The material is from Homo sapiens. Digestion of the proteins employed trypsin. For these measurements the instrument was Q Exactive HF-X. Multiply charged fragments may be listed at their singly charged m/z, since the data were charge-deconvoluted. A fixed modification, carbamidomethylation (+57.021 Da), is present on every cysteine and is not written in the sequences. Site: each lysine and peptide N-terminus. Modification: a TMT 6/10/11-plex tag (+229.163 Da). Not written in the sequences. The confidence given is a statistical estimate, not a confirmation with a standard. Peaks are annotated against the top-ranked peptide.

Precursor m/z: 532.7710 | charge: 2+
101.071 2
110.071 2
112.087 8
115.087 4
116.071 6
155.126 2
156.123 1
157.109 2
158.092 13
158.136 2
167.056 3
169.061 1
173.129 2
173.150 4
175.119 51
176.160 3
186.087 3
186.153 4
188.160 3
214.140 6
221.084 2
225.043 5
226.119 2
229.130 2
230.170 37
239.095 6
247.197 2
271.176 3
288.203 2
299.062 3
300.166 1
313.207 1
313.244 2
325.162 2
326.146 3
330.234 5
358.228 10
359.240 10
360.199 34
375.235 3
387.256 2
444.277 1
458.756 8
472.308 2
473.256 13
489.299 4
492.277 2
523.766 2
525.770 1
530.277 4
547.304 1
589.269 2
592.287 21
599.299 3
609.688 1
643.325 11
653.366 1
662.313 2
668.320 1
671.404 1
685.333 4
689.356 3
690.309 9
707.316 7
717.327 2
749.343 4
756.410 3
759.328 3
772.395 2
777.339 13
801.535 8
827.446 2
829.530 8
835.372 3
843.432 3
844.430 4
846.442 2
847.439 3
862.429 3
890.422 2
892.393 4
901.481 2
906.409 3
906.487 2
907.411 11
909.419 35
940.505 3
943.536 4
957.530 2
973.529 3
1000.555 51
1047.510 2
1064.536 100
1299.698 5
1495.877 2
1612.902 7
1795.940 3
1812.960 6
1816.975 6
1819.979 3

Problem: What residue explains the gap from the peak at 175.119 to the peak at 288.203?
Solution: Taking the difference yields 113.084, in agreement with leucine or isoleucine (L/I), residue mass 113.084.

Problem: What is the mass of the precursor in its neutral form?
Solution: 1063.527 Da = 2 × (m/z − 1.00728).

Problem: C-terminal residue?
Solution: Arginine [R].

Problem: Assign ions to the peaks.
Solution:
175.119	y1
288.203	y2
375.235	y3
592.287	y5
707.316	y6
358.228	b1
473.256	b2
530.277	b3
690.309	b4
777.339	b5
890.422	b6
157.109	y1-H2O
158.092	y1-NH3
271.176	y2-NH3
759.328	b5-H2O
330.234	a1
662.313	a4
749.343	a5
862.429	a6
523.766	parent-H2O^2+
1064.536	parent
101.071	immonium Q
112.087	immonium R-NH3
230.170	cleaved tag

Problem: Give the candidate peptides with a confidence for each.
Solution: QDGCSLR 98%

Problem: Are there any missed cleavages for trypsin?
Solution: Zero missed sites.

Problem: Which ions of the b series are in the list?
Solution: b1, b2, b3, b4, b5 and b6.